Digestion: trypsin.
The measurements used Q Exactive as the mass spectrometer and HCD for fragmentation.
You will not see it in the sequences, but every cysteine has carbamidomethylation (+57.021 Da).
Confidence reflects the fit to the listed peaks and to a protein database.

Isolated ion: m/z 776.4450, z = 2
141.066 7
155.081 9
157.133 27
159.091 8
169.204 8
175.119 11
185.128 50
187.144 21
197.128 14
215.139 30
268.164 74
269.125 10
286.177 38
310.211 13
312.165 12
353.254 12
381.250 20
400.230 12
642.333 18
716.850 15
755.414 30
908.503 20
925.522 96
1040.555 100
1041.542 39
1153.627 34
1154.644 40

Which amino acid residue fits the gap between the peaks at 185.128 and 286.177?
Here the gap is 101.049, a match for threonine (T) with its residue mass of 101.048.

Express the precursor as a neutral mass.
1550.875 Da [(m/z − 1.00728) × 2].

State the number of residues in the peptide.
The peptide has 15 residues.

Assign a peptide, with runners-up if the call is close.
ALTLLDGLIQNAGPR (0.99)

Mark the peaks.
* 155.081 = int(GP)
* 157.133 = a2
* 175.119 = y1
* 185.128 = b2
* 187.144 = int(LT-CO)
* 197.128 = int(LT-H2O)
* 215.139 = int(LT)
* 268.164 = b3-H2O
* 286.177 = b3
* 312.165 = y3-NH3
* 381.250 = b4-H2O
* 400.230 = y4
* 642.333 = y6
* 755.414 = y7
* 908.503 = y9-NH3
* 925.522 = y9
* 1040.555 = y10
* 1153.627 = y11